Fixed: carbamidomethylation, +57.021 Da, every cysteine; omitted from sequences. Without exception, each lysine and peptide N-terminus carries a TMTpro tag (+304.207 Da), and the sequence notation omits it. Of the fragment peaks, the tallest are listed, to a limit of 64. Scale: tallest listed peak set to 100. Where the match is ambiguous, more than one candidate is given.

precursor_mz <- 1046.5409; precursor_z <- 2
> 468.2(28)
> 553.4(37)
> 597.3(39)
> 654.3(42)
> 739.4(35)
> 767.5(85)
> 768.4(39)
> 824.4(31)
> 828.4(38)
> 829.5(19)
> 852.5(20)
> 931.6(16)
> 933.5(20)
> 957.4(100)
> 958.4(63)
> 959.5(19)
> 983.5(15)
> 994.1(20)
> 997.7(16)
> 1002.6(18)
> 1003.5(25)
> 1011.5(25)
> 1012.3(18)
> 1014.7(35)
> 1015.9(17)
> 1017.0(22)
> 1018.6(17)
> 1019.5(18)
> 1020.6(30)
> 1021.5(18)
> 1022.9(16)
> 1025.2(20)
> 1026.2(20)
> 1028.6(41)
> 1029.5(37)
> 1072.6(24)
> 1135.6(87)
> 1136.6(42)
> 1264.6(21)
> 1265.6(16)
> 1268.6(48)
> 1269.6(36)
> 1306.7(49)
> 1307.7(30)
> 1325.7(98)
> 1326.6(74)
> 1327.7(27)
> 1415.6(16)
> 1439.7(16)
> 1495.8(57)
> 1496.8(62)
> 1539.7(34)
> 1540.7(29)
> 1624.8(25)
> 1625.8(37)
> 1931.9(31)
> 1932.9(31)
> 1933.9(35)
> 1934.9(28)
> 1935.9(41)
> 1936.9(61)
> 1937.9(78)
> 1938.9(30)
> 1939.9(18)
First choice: YEGIGPVDESGMPIAPR
Confidence in the match: very high
Lower-ranked matches: none
Modified residues: only the fixed ones; Monoisotopic mass: 2091.0631 Da; Error: +2.0 ppm; Explained intensity: 58%; Source protein: Vinexin (SORBS3, O60504); Position in protein: 121-137; Protein's organism: Homo sapiens; Measured neutral mass: 2091.067 Da
Peak annotations:
468.2 b1
553.4 y5
597.3 b2
654.3 b3
739.4 a4 or y15-H2O++
767.5 b4
768.4 b4 isotope
824.4 b5
828.4 y8
829.5 y8 isotope
957.4 y9
958.4 y9 isotope
1002.6 b7-H2O
1003.5 b7-NH3
1020.6 b7
1021.5 b7 isotope
1072.6 y10
1135.6 b8
1136.6 b8 isotope
1264.6 b9
1265.6 b9 isotope
1268.6 y12
1269.6 y12 isotope
1325.7 y13
1326.6 y13 isotope
1495.8 y15
1496.8 y15 isotope
1539.7 b12
1540.7 b12 isotope
1624.8 y16

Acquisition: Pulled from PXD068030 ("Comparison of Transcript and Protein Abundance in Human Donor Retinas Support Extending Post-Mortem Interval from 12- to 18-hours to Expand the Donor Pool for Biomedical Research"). Sample origin: Homo sapiens. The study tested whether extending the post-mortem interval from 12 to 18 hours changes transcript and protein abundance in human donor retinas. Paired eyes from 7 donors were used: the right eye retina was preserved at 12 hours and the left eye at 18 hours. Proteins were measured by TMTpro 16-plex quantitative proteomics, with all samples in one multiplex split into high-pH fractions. Sample details: material: retina (macular punch inferior to fovea); mixed in multiplex: post-mortem interval 12 h and 18 h, 7 donors; fraction: high pH fraction 20% acetonitrile. Proteolysis: trypsin. How were the spectra acquired? On Orbitrap Eclipse, using CID. Expect fragment mass errors of up to 0.5 m/z.